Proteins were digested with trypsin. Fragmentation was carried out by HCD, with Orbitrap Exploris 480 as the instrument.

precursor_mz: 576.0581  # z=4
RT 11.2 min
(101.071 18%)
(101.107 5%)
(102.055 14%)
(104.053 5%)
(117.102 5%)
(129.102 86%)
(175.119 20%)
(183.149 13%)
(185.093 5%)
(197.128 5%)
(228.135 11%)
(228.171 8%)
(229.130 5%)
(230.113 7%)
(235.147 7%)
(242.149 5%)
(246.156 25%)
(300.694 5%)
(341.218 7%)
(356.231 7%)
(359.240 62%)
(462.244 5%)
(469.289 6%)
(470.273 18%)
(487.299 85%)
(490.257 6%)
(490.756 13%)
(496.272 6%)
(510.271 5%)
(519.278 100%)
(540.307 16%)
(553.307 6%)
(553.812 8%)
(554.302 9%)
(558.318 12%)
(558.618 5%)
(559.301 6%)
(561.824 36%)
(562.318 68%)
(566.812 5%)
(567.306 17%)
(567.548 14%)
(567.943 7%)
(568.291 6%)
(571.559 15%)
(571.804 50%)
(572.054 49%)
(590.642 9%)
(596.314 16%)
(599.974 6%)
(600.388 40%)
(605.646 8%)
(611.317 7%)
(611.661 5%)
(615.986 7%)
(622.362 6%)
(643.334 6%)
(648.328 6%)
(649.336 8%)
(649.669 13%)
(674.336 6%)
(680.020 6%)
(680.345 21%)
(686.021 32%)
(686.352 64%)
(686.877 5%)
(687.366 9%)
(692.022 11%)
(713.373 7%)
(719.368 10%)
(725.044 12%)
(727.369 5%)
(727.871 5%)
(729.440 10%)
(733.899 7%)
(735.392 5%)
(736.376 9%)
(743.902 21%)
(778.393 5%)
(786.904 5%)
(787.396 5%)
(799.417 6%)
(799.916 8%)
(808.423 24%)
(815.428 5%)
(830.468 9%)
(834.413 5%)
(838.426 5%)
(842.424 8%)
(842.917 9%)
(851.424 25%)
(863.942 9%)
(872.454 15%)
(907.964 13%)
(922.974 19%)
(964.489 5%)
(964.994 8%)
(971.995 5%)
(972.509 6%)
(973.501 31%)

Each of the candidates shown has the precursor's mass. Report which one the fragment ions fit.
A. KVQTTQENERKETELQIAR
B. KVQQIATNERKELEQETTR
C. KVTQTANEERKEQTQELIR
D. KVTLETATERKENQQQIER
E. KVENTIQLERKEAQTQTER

Option A: KVQTTQENERKETELQIAR. Counting the matched b and y ions gives 31 for A, 7 for B, 7 for C, 6 for D and 4 for E.

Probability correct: 0.99
Assignments: 101.071 (immonium Q); 101.107 (a1); 102.055 (immonium E); 175.119 (y1); 228.135 (int VQ); 228.171 (b2); 229.130 (y2-NH3); 230.113 (int QT); 242.149 (int LQ); 246.156 (y2); 300.694 (y5^2); 356.231 (b3); 359.240 (y3); 469.289 (y4-H2O); 470.273 (y4-NH3); 487.299 (y4); 496.272 (y12^3); 540.307 (b5-H2O); 558.318 (b5); 567.943 (b14^3); 571.559 (prec-H2O^4); 571.804 (prec-NH3^4); 572.054 (prec-NH3^4 M+1); 600.388 (y5); 605.646 (b15^3); 622.362 (y10^2); 648.328 (b16^3); 649.336 (y16^3); 649.669 (y16^3 M+1); 686.021 (b17^3); 686.352 (b17^3 M+1); 686.877 (y11^2); 692.022 (y17^3); 725.044 (y18^3); 727.369 (b12-H2O^2); 727.871 (b12-NH3^2); 735.392 (y12-NH3^2); 736.376 (b12^2); 743.902 (y12^2); 778.393 (b13-NH3^2); 786.904 (b13^2); 799.417 (y13-H2O^2); 799.916 (y13-NH3^2); 808.423 (y13^2); 815.428 (b7); 830.468 (y7); 842.424 (b14-H2O^2); 842.917 (b14-NH3^2); 851.424 (b14^2); 863.942 (y14-NH3^2); 872.454 (y14^2); 907.964 (b15^2); 922.974 (y15^2); 964.489 (y16-H2O^2); 964.994 (y16-NH3^2); 971.995 (b16^2); 973.501 (y16^2)